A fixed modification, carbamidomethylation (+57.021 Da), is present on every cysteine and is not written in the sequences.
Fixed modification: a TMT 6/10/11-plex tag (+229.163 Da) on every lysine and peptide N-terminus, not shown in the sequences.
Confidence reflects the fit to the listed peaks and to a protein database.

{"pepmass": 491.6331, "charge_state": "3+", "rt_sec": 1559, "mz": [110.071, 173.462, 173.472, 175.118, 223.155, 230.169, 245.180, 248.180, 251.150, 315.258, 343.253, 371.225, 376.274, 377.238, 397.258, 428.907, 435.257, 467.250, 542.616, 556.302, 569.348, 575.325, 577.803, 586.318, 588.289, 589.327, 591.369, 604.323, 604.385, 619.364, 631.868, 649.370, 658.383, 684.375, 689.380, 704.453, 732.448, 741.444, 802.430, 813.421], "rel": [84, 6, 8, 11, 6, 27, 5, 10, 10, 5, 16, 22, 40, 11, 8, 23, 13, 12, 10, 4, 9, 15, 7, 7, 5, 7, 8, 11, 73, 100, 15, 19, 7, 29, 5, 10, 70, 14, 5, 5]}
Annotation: 376.274 -> y1 +K | 604.385 -> y3 +LD | 741.444 -> y4 +H | 371.225 -> y4^2 | 377.238 -> b1 +F | 619.364 -> b3 +IE | 732.448 -> b4 +I | 435.257 -> b5^2 +H | 591.369 -> a3 | 704.453 -> a4 | 223.155 -> int(IH-CO) | 251.150 -> int(IH) | 110.071 -> imm. H | 230.169 -> cleaved tag
Assignment: FIEIHLDK (confidence 99%)
Modified residues: only the fixed ones; Formula: C64[13C]8H115N13[15N]2O17; Precursor mass error: -2.0 ppm; Bonds covered: 5 of 7; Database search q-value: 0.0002; Species: Chaetomium thermophilum; Precursor neutral mass: 1471.877 Da; Residues whose order the peaks leave open: I2-E3, L6-D7

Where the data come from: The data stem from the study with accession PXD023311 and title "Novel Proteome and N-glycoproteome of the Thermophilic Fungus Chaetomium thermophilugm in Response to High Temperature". The origin of the sample is Thermochaetoides thermophila. Sample conditions: strain: CGMCC 3.17990; material: mycelium; medium: CCM medium; time: 3 days growth; temperature: 30, 50 and 55 °C mixed in one TMT set; fraction: 9. The proteins underwent trypsin digestion. Instrument: Q Exactive Plus; fragmentation: HCD.